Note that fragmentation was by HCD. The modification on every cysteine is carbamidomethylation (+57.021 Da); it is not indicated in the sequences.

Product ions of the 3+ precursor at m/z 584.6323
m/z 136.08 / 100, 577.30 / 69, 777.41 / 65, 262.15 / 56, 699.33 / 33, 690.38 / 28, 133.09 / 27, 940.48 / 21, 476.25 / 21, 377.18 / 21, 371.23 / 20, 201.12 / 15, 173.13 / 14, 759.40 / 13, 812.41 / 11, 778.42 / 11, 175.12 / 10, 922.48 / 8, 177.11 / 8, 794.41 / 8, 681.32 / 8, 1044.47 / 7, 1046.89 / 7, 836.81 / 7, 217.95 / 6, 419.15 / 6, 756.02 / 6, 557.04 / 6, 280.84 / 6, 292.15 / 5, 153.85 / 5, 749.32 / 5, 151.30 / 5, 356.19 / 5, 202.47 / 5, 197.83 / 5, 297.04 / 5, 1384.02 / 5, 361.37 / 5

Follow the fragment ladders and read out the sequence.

The neutral mass calculated from the precursor m/z 584.6323 and charge 3+ is 1750.875 Da.

Start at 19.018 (water plus a proton) and follow the y series from the C-terminus:
y1 175.12: +156.10 = R
y2 262.15: +87.03 = S
y3 377.18: +115.03 = D
y4 476.25: +99.07 = V
y5 577.30: +101.05 = T
y6 690.38: +113.08 = L/I
y7 777.41: +87.03 = S
y8 940.48: +163.07 = Y
How far from the last y ion to MH+? 811.40 = an unassigned stretch

Beginning at a proton (1.007), read the b ions from the N-terminus:
b? 699.33: +698.32 = an unassigned stretch
b? 812.41: +113.08 = L/I

Together the steps give {698.32}LYSLTVDSR, with each open stretch written as its mass. I and L are not distinguished.

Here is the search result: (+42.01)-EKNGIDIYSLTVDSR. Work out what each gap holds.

698.32 Da is (+42.01)-EKNGID, whose residues add up to 698.324.
Total: 1750.874 Da calculated, 1750.875 Da from the precursor.

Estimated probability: 99%
Ion assignments:
Imm-Y: 136.08
y(5): 577.30
y(7): 777.41
y(2): 262.15
b(6): 699.33
y(6): 690.38
y(8): 940.48
y(4): 476.25
y(3): 377.18
SL internal: 201.12
SL-CO internal: 173.13
y(7)-H2O: 759.40
b(7): 812.41
y(1): 175.12
y(8)-H2O: 922.48
b(7)-H2O: 794.41
b(6)-H2O: 681.32